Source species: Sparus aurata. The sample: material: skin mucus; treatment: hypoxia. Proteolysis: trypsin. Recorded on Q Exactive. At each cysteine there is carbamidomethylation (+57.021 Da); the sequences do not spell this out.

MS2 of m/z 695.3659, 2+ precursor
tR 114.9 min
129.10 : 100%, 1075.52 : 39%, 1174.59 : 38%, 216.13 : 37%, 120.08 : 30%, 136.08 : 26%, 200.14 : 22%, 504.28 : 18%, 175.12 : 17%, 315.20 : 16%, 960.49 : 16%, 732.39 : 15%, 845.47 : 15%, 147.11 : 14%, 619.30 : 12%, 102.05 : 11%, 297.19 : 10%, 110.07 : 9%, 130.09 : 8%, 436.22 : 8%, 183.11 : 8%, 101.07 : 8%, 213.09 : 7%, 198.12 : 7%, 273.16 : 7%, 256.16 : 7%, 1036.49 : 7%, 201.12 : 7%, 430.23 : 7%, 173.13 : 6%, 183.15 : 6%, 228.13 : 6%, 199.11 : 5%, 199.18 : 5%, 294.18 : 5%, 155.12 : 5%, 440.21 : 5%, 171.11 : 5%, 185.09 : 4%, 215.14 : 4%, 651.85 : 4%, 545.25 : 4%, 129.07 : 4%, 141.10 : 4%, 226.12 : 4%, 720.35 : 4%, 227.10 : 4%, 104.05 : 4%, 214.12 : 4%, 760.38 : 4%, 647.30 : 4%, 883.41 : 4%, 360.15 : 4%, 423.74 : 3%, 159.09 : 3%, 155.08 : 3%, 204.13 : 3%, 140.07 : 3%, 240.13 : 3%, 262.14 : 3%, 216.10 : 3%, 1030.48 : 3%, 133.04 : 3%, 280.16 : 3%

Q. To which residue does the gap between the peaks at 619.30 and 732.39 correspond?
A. Gap of 113.09 observed, consistent with residue mass 113.08 for leucine or isoleucine (L/I).

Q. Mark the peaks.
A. 1075.52 y9 | 1174.59 y10 | 216.13 b2 | 504.28 y4 | 175.12 y1 | 315.20 b3 | 960.49 y8 | 732.39 y6 | 845.47 y7 | 619.30 y5 | 102.05 immonium E | 297.19 b3-H2O | 198.12 b2-H2O | 430.23 b4 | 199.11 b2-NH3 | 651.85 y11++ | 545.25 b5

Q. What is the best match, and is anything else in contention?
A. SKVDDLLDSLER 99%

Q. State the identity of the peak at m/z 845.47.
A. The peak at m/z 845.47 is y7: the last 7 residues (LLDSLER), charge 1+.

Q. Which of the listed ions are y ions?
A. y1, y4, y5, y6, y7, y8, y9, y10 and y11.

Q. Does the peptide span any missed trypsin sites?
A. Missed sites: 1, after K2.

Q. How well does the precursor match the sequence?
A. Taking 695.3646 as the calculated m/z, the error equals +1.8 ppm.